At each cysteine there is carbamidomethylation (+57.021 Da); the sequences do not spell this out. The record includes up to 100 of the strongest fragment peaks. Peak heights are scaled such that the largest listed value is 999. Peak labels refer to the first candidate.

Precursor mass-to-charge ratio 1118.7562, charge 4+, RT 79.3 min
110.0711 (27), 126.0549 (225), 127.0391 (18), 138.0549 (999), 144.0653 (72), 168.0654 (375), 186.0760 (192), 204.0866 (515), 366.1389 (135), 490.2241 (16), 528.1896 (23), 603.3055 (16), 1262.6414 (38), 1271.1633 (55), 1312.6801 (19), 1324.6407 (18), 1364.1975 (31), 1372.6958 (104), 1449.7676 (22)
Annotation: -
Possible peptides: not identified

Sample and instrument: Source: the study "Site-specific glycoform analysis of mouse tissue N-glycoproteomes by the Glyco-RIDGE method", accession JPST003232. The biological material was derived from Mus musculus. Experimental condition: material: stomach. Digestion was done with trypsin. The experiment used LTQ Orbitrap Velos as its mass spectrometer.